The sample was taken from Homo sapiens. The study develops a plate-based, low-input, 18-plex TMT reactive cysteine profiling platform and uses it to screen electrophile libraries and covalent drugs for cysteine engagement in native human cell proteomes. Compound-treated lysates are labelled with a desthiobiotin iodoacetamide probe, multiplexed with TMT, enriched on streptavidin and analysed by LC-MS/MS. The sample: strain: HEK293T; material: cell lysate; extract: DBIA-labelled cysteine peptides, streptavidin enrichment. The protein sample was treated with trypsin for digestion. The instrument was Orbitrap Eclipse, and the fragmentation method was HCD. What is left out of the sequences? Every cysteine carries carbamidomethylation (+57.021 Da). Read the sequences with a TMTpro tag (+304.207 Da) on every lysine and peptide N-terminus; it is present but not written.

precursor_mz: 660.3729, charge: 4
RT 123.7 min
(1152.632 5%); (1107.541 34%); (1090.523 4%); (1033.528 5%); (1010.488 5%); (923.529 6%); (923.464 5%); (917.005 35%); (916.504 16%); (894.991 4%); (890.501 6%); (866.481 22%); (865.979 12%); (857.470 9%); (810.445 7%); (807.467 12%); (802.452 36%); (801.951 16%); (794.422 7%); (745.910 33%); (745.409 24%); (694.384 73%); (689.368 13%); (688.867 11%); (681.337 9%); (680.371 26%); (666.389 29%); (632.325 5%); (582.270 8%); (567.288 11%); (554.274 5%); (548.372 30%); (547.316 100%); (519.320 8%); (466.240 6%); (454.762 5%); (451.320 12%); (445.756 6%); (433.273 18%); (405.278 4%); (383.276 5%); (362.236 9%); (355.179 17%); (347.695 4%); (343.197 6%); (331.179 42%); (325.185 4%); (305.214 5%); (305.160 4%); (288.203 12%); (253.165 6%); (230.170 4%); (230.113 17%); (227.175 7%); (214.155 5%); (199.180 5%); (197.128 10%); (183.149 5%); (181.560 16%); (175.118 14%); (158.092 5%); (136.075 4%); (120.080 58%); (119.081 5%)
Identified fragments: immonium F 120.08 | y1-NH3+ 158.09 | y1+ 175.12 | int IL-CO 199.18 | int IL 227.18 | int TQ 230.11 | y2-NH3+ 305.16 | tag ion 305.21 | int LTQ-H2O 325.19 | int LTQ 343.20 | b1+ 362.24 | int LLR 383.28 | a2+ 405.28 | b2+ 433.27 | y4+ 466.24 | a3+ 519.32 | b3+ 547.32 | y11++ 554.27 | y5+ 567.29 | y12++ 632.33 | a4+ 666.39 | y6+ 680.37 | y13++ 688.87 | y13++ isotope 689.37 | b4+ 694.38 | y14++ 745.41 | y14++ isotope 745.91 | y15++ 801.95 | b5+ 807.47 | y16-NH3++ 857.47 | y16++ 865.98 | y16++ isotope 866.48 | b6-H2O+ 890.50 | y17++ 916.50 | y17++ isotope 917.01 | y10+ 1010.49 | y11-NH3+ 1090.52 | y11+ 1107.54
Putative IDs:
  GANFLTQILLRPGASDLTGSFR (99%)
Chemical formula: C112[13C]7H193N31[15N]2O34
Matched intensity: 71%
Cleavages seen: 16 of 21
Protein: Dolichol-phosphate mannosyltransferase subunit 1 (DPM1, O60762)
Position in protein: 167-188
Neutral mass: 2637.462 Da